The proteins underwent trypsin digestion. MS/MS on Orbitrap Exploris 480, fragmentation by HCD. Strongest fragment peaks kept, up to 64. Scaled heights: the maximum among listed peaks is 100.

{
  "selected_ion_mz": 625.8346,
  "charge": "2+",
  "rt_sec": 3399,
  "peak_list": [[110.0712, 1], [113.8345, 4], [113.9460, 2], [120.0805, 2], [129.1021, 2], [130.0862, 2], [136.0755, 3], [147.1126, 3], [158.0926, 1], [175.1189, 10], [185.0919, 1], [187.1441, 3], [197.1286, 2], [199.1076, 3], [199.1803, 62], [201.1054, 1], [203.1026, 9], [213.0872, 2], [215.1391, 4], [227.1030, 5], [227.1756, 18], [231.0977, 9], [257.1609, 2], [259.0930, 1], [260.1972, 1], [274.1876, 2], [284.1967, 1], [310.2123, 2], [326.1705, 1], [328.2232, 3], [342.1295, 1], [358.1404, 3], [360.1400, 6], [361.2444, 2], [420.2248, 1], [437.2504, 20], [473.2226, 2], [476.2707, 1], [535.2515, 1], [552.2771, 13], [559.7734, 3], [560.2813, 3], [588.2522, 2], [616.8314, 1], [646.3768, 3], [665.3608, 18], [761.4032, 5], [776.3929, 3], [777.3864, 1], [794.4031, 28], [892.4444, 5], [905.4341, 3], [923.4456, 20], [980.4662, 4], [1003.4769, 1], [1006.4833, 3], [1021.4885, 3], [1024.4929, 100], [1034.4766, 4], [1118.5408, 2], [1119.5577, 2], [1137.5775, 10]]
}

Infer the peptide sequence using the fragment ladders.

Since the precursor at m/z 625.8346 has charge 2+, its neutral mass is 1249.655 Da.

y series, read from the C-terminus, beginning at water plus a proton (19.018):
y1 175.1189: +156.1011 = R
y2 274.1876: +99.0687 = V
y3 437.2504: +163.0628 = Y
y4 552.2771: +115.0267 = D
y5 665.3608: +113.0837 = L/I
y6 794.4031: +129.0423 = E
y7 923.4456: +129.0425 = E
y8 1024.4929: +101.0473 = T
y9 1137.5775: +113.0846 = L/I
Step from the last y ion to MH+: 113.08 = L/I

b series read N-terminus first; origin at a proton (1.007):
b2 227.1756: +226.1683 = a gap consistent with L/I + L/I
b3 328.2232: +101.0476 = T

The peptide assignment is IITEEIDYVR, for which the calculated mass is 1249.655 Da. The steps do not tell L from I, so the letters chosen there are not shown by the ladders.

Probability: 0.99
Marked peaks:
* 136.08 = imm Y
* 158.09 = y1-NH3
* 175.12 = y1
* 187.14 = IT-CO internal
* 197.13 = IT-H2O internal
* 199.18 = a2
* 203.10 = TE-CO internal
* 213.09 = TE-H2O internal
* 215.14 = IT internal
* 227.18 = b2
* 231.10 = TE internal
* 257.16 = y2-NH3
* 259.09 = EE internal
* 274.19 = y2
* 310.21 = b3-H2O
* 328.22 = b3
* 342.13 = TEE-H2O internal
* 360.14 = TEE internal
* 420.22 = y3-NH3
* 437.25 = y3
* 473.22 = ITEE internal
* 535.25 = y4-NH3
* 552.28 = y4
* 560.28 = y9-H2O++
* 616.83 = prec-H2O++
* 665.36 = y5
* 776.39 = y6-H2O
* 794.40 = y6
* 905.43 = y7-H2O
* 923.45 = y7
* 1006.48 = y8-H2O
* 1024.49 = y8
* 1119.56 = y9-H2O
* 1137.58 = y9
Looks chimeric with: MPEMNGIDTLK (2+), giving y1 147.11, y2 260.20, b3 358.14, y3 361.24, y4 476.27, y6 646.38